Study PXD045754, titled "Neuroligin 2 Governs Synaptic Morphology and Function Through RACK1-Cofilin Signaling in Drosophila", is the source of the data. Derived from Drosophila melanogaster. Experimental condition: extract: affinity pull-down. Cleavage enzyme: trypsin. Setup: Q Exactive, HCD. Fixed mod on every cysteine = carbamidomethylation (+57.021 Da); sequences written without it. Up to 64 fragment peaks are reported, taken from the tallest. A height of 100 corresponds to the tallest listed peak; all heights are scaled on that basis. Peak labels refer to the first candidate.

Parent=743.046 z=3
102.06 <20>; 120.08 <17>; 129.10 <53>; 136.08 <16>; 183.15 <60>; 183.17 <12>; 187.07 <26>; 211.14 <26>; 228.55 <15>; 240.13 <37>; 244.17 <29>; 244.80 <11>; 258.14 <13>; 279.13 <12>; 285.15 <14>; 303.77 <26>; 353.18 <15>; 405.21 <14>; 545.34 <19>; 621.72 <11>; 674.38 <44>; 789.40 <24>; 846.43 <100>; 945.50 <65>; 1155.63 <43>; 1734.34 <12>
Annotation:
ion	m/z
imm. E	102.06
internal PL-CO	183.15
internal EG	187.07
internal PL	211.14
b3-H2O+	240.13
b3+	258.14
internal AVN	285.15
y5+	545.34
y6+	674.38
y7+	789.40
y8+	846.43
y9+	945.50
y11+	1155.63
Peptide matches:
* VSAVNAEGESQPLVGDESIVAR, 90%
Modified residues: none
Matched intensity: 67%
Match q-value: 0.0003
Protein: Bent, isoform F (bt, D1YSG0)
Protein positions: 4852-4873
Species: Drosophila melanogaster
Observed mass: 2226.116 Da
Residues whose order the peaks leave open: V1-A3, V4-Q11, P12-L13, S18-R22